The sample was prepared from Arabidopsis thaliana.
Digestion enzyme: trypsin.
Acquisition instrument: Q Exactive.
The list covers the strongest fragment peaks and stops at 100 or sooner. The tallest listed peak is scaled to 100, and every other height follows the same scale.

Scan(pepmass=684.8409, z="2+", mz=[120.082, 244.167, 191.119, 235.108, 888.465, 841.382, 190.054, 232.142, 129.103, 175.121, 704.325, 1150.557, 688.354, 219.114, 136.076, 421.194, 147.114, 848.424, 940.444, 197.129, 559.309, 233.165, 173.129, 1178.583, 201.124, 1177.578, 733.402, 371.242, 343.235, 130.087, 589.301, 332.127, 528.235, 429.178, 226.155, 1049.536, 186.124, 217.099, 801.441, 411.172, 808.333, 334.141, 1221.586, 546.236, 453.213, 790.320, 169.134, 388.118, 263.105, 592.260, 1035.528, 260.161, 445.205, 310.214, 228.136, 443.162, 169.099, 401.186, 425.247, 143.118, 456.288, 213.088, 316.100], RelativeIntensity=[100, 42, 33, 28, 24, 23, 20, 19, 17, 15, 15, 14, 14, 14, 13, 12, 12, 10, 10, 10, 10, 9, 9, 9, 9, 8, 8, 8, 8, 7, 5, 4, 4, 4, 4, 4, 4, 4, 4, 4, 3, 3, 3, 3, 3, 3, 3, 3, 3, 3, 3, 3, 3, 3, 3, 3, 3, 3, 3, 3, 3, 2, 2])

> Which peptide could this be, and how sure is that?
1) FAN(deam)FSIESEVPK [secure]

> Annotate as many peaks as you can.
imm F (120.08), y1-18 (129.10), y1-17 (130.09), y1 (147.11), internal VP-28 (169.13), internal SI-28 (173.13), a2 (191.12), internal VP (197.13), internal SI (201.12), internal FS-18 (217.10), b2 (219.11), y2-18 (226.16), internal FS (235.11), y2 (244.17), internal N(deam)F (263.11), b3 (334.14), y3 (343.24), y5 (559.31), y6 (688.35), y7 (801.44), y8 (888.47), y9 (1035.53), y10 (1150.56), y11 (1221.59)

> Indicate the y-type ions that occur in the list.
y1, y2, y3, y5, y6, y7, y8, y9, y10 and y11.

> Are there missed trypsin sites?
Zero.

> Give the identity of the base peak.
The signal at m/z 120.082 is annotated imm F: the immonium ion of phenylalanine.